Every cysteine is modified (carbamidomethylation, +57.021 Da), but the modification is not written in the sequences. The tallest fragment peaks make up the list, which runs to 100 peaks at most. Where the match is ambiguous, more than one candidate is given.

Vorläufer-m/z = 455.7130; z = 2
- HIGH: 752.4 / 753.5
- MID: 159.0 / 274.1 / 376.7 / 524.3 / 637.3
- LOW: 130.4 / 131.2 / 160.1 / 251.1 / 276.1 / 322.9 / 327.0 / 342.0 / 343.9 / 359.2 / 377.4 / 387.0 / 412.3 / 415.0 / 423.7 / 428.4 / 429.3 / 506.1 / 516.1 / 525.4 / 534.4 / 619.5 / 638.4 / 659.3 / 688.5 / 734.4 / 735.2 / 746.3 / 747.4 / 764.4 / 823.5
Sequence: SADLM[Oxidation]TEK
Confidence: 99%
Mods: oxidation on M5
Chemical formula: C36H63N9O16S
Precursor mass error: +0.1 ppm
Share of listed intensity explained: 85%
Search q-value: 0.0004
From protein: Large ribosomal subunit protein uL23 (rplW, P42924)
Fragment assignments: a2 = 131.2, b2 = 159.0, b3 = 274.1, y6++ = 376.7, y3 = 377.4, y7++ = 412.3, y4 = 524.3, y4 iso1 = 525.4, b5 = 534.4, y5 = 637.3, y5 iso1 = 638.4, y6-H2O = 734.4, y6-H2O iso1 = 735.2, b7-H2O = 746.3, y6 = 752.4, y6 iso1 = 753.5, b7 = 764.4, y7 = 823.5

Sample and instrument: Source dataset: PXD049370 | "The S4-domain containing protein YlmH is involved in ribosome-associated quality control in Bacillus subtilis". The analysed material came from Bacillus subtilis subsp. subtilis str. 168. Conditions of this sample: strain: 168; material: cells; medium: LB; extract: anti-FLAG affinity pull-down, in-gel tryptic digest. The digestion used trypsin. Data acquired on Q Exactive Plus. The fragment scans are low resolution (about ±0.5 m/z).